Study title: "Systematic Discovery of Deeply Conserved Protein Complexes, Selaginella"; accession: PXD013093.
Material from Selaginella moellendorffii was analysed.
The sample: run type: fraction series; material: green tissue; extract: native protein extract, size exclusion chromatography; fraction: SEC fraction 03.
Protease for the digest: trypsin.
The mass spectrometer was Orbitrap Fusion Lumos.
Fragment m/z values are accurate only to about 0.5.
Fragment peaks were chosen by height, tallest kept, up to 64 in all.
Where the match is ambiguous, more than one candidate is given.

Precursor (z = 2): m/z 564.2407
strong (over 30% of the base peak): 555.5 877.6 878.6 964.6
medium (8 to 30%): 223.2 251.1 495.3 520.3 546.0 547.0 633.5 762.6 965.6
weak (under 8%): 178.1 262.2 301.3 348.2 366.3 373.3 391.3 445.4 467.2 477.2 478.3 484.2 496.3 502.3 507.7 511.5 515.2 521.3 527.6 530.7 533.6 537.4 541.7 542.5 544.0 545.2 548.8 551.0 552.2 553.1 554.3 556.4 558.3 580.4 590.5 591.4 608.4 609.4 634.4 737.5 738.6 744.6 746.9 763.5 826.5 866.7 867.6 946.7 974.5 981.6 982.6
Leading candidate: YSDEIEEDK
Confidence: confident
Modified residues: none
Theoretical neutral mass: 1126.4666 Da
Intensity explained: 80%
Organism: Selaginella moellendorffii
Measured neutral mass: 1126.467 Da
Residues whose order the peaks leave open: none
Peaks accounted for:
262.2: y2 +DK
391.3: y3 +E
520.3: y4 +E
633.5: y5 +I
762.6: y6 +E
877.6: y7 +D
964.6: y8 +S
251.1: b2 +YS
366.3: b3 +D
495.3: b4 +E
608.4: b5 +I
737.5: b6 +E
866.7: b7 +E
981.6: b8 +D
502.3: y4-H2O
946.7: y8-H2O
348.2: b3-H2O
477.2: b4-H2O
590.5: b5-H2O
223.2: a2
555.5: parent-H2O^2
496.3: b4+i
521.3: y4+i
609.4: b5+i
634.4: y5+i
738.6: b6+i
763.5: y6+i
867.6: b7+i
878.6: y7+i
965.6: y8+i
982.6: b8+i